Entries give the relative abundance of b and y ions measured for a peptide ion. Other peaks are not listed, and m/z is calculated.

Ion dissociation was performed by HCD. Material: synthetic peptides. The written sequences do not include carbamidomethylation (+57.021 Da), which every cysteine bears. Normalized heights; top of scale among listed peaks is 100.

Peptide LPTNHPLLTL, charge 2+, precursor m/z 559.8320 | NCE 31
132.10 (52) "y1"
233.15 (74) "y2"
330.68 (27) "b6 2+"
346.23 (22) "y3"
387.22 (83) "b7 2+"
443.76 (23) "b8 2+"
494.28 (31) "b9 2+"
503.29 (29) "y9 2+"
563.29 (60) "b5"
773.43 (100) "b7"
886.51 (72) "b8"

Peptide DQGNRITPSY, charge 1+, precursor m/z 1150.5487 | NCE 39
182.08 (7) "y1"
244.09 (100) "b2"
269.11 (38) "y2"
301.11 (39) "b3"
366.17 (77) "y3"
415.16 (29) "b4"
467.21 (28) "y4"
571.26 (84) "b5"
684.34 (7) "b6"
736.40 (5) "y6"
785.39 (6) "b7"
850.44 (3) "y7"
907.46 (7) "y8"
969.47 (7) "b9"
1035.52 (72) "y9"

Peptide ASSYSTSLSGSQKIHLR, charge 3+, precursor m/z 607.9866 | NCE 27
159.08 (14) "b2"
175.12 (4) "y1"
246.11 (2) "b3"
269.68 (1) "y4 2+"
288.20 (2) "y2"
333.72 (1) "y5 2+"
409.17 (1) "b4"
425.26 (6) "y3"
441.27 (1) "y7 2+"
469.78 (3) "y8 2+"
496.20 (1) "b5"
513.30 (10) "y9 2+"
538.35 (3) "y4"
569.84 (9) "y10 2+"
613.35 (23) "y11 2+"
663.88 (34) "y12 2+"
666.44 (2) "y5"
707.39 (100) "y13 2+"
788.93 (37) "y14 2+"
794.50 (1) "y6"
832.44 (62) "y15 2+"
875.96 (13) "y16 2+"
881.53 (1) "y7"
938.55 (3) "y8"
1025.59 (5) "y9"
1138.67 (1) "y10"
1225.70 (1) "y11"
1413.78 (1) "y13"

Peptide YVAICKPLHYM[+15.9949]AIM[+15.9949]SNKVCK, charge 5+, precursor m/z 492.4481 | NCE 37
136.08 (100) "imm Y"
147.11 (11) "y1"
263.14 (6) "b2"
307.14 (16) "y2"
334.18 (3) "b3"
406.21 (6) "y3"
441.71 (3) "y7 2+"
498.25 (2) "y8 2+"
505.24 (1) "y12 3+"
533.77 (3) "y9 2+"
534.31 (4) "y4"
541.79 (1) "b9 2+"
575.28 (2) "y14 3+"
575.28 (2) "b14 3+"
607.29 (2) "y10 2+"
607.29 (2) "b5"
648.35 (2) "y5"
671.32 (2) "y16 3+"
688.82 (1) "y11 2+"
732.36 (1) "b12 2+"
735.38 (6) "y6"
735.39 (6) "b6"
757.35 (2) "y12 2+"
862.42 (2) "y14 2+"
862.42 (2) "b14 2+"
882.42 (4) "y7"
995.50 (2) "y8"
1066.54 (2) "y9"

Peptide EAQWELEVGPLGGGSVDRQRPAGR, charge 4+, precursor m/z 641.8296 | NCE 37
175.12 (13) "y1"
201.09 (8) "b2"
232.14 (1) "y2"
280.84 (4) "y7 3+"
329.15 (24) "b3"
342.70 (5) "y6 2+"
400.23 (15) "y4"
420.75 (36) "y7 2+"
438.23 (3) "y13 3+"
475.93 (3) "y14 3+"
508.28 (51) "y15 3+"
515.22 (6) "b4"
527.29 (100) "y16 3+"
560.31 (58) "y17 3+"
599.82 (3) "y11 2+"
603.32 (38) "y18 3+"
628.33 (10) "y12 2+"
641.02 (37) "y19 3+"
644.27 (4) "b5"
656.85 (33) "y13 2+"
684.03 (20) "y20 3+"
713.39 (20) "y14 2+"
722.36 (2) "b20 3+"
746.06 (13) "y21 3+"
761.91 (37) "y15 2+"
790.42 (64) "y16 2+"
812.42 (3) "y23 3+"
839.96 (25) "y17 2+"
904.48 (12) "y18 2+"
961.02 (8) "y19 2+"
1025.54 (3) "y20 2+"